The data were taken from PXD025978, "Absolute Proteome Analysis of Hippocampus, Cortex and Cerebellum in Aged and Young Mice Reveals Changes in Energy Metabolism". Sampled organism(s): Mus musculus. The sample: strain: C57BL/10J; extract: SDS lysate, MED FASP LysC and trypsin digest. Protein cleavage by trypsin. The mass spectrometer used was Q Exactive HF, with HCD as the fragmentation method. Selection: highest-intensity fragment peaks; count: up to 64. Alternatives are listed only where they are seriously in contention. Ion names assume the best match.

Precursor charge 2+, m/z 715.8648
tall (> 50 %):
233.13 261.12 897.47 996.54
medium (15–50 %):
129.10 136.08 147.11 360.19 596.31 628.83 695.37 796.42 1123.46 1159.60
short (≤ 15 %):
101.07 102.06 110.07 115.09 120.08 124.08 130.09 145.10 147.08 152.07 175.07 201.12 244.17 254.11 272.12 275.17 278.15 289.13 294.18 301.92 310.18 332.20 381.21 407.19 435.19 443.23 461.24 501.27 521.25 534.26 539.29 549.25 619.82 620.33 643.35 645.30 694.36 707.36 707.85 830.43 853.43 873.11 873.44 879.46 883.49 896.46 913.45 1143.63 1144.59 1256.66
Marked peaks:
y1 +K	147.11
y2 +F	294.18
y3 +S	381.21
y5 +GT	539.29
y6 +G	596.31
y7 +V	695.37
y8 +T	796.42
y9 +T	897.47
y10 +V	996.54
y11 +Y	1159.60
y12 +P	1256.66
y12^2+	628.83
b2 +SS	175.07
b3 +P	272.12
b4 +Y	435.19
b5 +V	534.26
y1-18	129.10
y1-17	130.09
y9-18	879.46
y12-18^2+	619.82
b3-18	254.11
a2	147.08
a4	407.19
internal VT	201.12
internal PY-28	233.13
internal PY	261.12
internal PYV	360.19
internal PYVT	461.24
F immonium	120.08
Y immonium	136.08
y12-18^2+ M+1	620.33
Top hit: SSPYVTTVGGTSFK (almost certain, 99%)
Mass error: +4.3 ppm; Explained intensity: 74%; Bonds covered: 11 of 13; Observed mass: 1429.715 Da; Cleavage: one end was not made by the enzyme